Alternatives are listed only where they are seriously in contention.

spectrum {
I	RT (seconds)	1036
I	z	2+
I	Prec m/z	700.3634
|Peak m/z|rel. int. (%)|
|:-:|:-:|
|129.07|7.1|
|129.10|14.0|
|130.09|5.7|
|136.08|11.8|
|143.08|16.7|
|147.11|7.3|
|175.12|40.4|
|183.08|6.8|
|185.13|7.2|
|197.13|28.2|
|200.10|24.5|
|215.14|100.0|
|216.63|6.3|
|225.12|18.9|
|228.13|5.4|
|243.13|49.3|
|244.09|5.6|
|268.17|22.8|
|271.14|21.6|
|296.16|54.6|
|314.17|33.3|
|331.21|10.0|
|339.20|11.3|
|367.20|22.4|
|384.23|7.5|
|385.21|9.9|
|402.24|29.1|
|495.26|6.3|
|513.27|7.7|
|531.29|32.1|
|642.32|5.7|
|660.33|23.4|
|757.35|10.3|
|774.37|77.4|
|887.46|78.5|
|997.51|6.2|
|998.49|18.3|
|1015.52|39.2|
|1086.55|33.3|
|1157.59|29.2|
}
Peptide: ELAAQLNEEAK(fo)R
P(correct): 90%
Alternatives: n/a
Molecular formula: C58H98N18O22; Calculated mass: 1398.7103 Da; Error: +1.4 ppm; Bonds covered: 10 of 11; Observed mass: 1398.712 Da
Ions assigned:
mz,ion
175.12,y1+
331.21,y2+
402.24,y3+
531.29,y4+
660.33,y5+
774.37,y6+
887.46,y7+
1015.52,y8+
1086.55,y9+
1157.59,y10+
243.13,b2+
314.17,b3+
385.21,b4+
642.32,y5-H2O+
757.35,y6-NH3+
997.51,y8-H2O+
225.12,b2-H2O+
296.16,b3-H2O+
367.20,b4-H2O+
495.26,b5-H2O+
215.14,a2+
143.08,int. AA
185.13,int. LA
200.10,int. AQ
228.13,int. LN
244.09,int. NE
271.14,int. AAQ
384.23,int. LAAQ

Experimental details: The sample was obtained from Mus musculus. Sample details: strain: E14 embryonic stem cells; material: cells; treatment: bait: 3HA-Ssrp1; extract: anti-HA immunoprecipitation. Protein digestion was performed with trypsin. Mass spectrometer: Q Exactive. Fragmentation method: HCD.